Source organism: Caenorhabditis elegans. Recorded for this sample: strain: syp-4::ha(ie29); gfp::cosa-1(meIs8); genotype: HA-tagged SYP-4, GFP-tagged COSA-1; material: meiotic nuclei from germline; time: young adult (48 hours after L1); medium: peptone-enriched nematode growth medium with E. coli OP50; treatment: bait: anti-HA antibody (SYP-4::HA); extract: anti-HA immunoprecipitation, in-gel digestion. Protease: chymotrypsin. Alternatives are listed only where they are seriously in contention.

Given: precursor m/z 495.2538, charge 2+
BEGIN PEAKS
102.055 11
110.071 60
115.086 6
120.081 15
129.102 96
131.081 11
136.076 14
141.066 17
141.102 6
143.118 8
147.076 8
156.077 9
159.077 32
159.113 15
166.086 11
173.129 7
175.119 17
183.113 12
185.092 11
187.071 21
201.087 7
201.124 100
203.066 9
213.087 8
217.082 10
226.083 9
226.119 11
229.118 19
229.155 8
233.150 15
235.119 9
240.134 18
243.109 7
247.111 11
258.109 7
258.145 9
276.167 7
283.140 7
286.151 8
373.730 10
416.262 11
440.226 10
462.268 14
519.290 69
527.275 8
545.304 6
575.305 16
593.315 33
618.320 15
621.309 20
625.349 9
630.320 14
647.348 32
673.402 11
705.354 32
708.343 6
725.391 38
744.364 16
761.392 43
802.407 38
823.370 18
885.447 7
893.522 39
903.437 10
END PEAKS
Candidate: DLNQGVSTR [secure]
Mass error: -0.7 ppm | Matched intensity: 28% | Backbone bonds with an ion: 6 of 8 | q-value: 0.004 | Termini: one end was not made by the enzyme | Order not fixed by the main ion series: D1-L2, V6-S7
Annotation: {"y1+": 175.119, "a2+": 201.124, "b2+": 229.118, "y2+": 276.167, "y4+": 462.268, "y5+": 519.290, "y6-NH3+": 630.320, "y6+": 647.348, "y7-NH3+": 744.364, "y7+": 761.392}